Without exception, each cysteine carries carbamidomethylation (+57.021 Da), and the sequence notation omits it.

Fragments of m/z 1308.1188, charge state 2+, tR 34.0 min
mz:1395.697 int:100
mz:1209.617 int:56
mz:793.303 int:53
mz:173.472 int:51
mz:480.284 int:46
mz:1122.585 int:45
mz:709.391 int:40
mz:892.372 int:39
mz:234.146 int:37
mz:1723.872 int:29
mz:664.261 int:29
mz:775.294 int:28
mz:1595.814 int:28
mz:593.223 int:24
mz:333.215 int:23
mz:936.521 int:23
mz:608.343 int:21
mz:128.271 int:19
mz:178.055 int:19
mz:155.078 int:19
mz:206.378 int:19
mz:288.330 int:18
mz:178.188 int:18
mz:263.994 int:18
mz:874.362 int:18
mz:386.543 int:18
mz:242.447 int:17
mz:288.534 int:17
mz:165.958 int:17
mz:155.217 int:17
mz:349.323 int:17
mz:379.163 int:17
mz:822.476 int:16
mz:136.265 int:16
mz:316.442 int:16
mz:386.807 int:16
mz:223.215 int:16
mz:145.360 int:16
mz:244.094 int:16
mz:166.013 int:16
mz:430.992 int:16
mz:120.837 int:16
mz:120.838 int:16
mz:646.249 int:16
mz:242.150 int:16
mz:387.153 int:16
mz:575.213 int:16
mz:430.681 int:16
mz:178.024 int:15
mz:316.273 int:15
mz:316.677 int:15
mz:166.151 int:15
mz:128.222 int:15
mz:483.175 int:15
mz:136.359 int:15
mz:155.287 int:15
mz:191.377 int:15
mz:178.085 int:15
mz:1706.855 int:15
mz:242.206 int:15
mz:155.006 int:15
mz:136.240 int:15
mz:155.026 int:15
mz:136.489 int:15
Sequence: DAGYGEAEVQSIWSGENLTQFVSK (firm, 99%)
PTMs: none
Formula: C115H171N29O41
Mass error: +1.7 ppm
Explained intensity: 51%
Bond coverage: 16 of 23
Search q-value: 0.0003
Peaks accounted for:
mz:1395.697 int:100 y12
mz:1209.617 int:56 y11
mz:793.303 int:53 b8
mz:173.472 int:51 ?
mz:480.284 int:46 y4
mz:1122.585 int:45 y10
mz:709.391 int:40 y6
mz:892.372 int:39 b9
mz:234.146 int:37 y2
mz:1723.872 int:29 y15
mz:664.261 int:29 b7
mz:775.294 int:28 b8-H2O
mz:1595.814 int:28 y14
mz:593.223 int:24 b6
mz:333.215 int:23 y3
mz:936.521 int:23 y8
mz:608.343 int:21 y5
mz:128.271 int:19 ?
mz:178.055 int:19 ?
mz:155.078 int:19 ?
mz:206.378 int:19 ?
mz:288.330 int:18 ?
mz:178.188 int:18 ?
mz:263.994 int:18 ?
mz:874.362 int:18 b9-H2O
mz:386.543 int:18 ?
mz:242.447 int:17 ?
mz:288.534 int:17 ?
mz:165.958 int:17 ?
mz:155.217 int:17 ?
mz:349.323 int:17 ?
mz:379.163 int:17 ?
mz:822.476 int:16 y7
mz:136.265 int:16 ?
mz:316.442 int:16 ?
mz:386.807 int:16 ?
mz:223.215 int:16 ?
mz:145.360 int:16 ?
mz:244.094 int:16 b3
mz:166.013 int:16 ?
mz:430.992 int:16 ?
mz:120.837 int:16 ?
mz:120.838 int:16 ?
mz:646.249 int:16 b7-H2O
mz:242.150 int:16 ?
mz:387.153 int:16 internal GEAE
mz:575.213 int:16 b6-H2O
mz:430.681 int:16 ?
mz:178.024 int:15 ?
mz:316.273 int:15 ?
mz:316.677 int:15 ?
mz:166.151 int:15 ?
mz:128.222 int:15 ?
mz:483.175 int:15 ?
mz:136.359 int:15 ?
mz:155.287 int:15 ?
mz:191.377 int:15 ?
mz:178.085 int:15 ?
mz:1706.855 int:15 y15-NH3
mz:242.206 int:15 ?
mz:155.006 int:15 ?
mz:136.240 int:15 ?
mz:155.026 int:15 ?
mz:136.489 int:15 ?

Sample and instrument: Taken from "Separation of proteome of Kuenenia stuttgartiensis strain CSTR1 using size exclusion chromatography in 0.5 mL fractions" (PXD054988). Biological source: Candidatus Kuenenia stuttgartensis. Digestion of the proteins employed trypsin. Precursors were fragmented using HCD; instrument: Orbitrap Fusion.